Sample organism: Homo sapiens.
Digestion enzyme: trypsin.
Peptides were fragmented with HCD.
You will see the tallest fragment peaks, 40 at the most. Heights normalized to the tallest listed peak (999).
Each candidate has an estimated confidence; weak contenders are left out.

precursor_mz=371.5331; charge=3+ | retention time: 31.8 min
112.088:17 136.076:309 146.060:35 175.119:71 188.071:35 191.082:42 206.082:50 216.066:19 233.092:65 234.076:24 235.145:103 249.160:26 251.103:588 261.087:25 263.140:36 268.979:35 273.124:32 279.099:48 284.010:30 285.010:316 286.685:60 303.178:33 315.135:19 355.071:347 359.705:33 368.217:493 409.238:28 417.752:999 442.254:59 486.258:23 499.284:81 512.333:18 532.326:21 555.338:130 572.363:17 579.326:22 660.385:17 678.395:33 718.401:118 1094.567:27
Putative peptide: DYVYLRQR - 99%
Modifications: none | Molecular formula: C50H77N15O14 | Protein match: Phosphatidylcholine transfer protein (PCTP, Q9UKL6) | Protein positions: 113-120 | Observed mass: 1111.577 Da | Order not shown by the fragments: L5-R6
Fragment ions: 112.088 (imm(R-NH3)), 136.076 (imm(Y)), 175.119 (y1), 235.145 (int YV-CO), 251.103 (a2), 261.087 (b2-H2O), 263.140 (int YV), 279.099 (b2), 286.685 (y4++), 303.178 (y2), 359.705 (y5-NH3++), 368.217 (y5++), 409.238 (y6-NH3++), 417.752 (y6++), 442.254 (y3-NH3), 499.284 (y7++), 532.326 (int VYLR), 555.338 (y4-NH3), 572.363 (y4), 718.401 (y5-NH3)